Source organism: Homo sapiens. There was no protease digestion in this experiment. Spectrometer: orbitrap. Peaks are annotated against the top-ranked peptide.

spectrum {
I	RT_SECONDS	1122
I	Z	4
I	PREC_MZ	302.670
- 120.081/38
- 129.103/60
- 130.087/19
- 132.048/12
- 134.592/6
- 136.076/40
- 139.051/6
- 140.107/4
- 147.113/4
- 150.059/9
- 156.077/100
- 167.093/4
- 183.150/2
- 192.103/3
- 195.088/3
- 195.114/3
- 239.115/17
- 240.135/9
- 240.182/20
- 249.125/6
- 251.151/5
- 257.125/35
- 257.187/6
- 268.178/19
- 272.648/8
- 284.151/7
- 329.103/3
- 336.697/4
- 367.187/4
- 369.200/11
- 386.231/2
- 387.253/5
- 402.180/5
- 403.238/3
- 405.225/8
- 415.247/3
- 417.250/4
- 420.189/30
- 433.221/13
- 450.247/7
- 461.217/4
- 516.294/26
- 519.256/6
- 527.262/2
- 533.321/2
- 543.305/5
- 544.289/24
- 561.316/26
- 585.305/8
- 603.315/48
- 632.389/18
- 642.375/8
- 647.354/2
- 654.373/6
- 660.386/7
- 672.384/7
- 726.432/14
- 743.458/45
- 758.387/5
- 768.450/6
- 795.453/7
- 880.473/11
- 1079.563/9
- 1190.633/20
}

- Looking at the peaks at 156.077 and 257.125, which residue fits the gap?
  A residue mass of 101.048, that of threonine (T), matches the observed gap of 101.048.

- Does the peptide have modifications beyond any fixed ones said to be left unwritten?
  None to report.

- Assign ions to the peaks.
  156.077 (y1 +H) | 257.125 (y2 +T) | 420.189 (y3 +Y) | 519.256 (y4 +V) | 647.354 (y5 +K) | 1079.563 (y8 +RFE) | 561.316 (b4) | 239.115 (y2-H2O) | 402.180 (y3-H2O) | 758.387 (y6-H2O) | 268.178 (b2-NH3) | 134.592 (b2-NH3²⁺) | 415.247 (b3-NH3) | 543.305 (b4-H2O) | 544.289 (b4-NH3) | 272.648 (b4-NH3²⁺) | 672.384 (b5-NH3) | 336.697 (b5-NH3²⁺) | 386.231 (b6-NH3²⁺) | 533.321 (a4) | 433.221 (internal-RFE) | 120.081 (F immonium) | 136.076 (Y immonium)

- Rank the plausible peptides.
  KRFEKVYTH
Assignment confidence: high, 99%

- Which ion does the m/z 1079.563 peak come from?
  The peak at m/z 1079.563 belongs to y8, i.e. the last 8 residues (RFEKVYTH), charge 1+.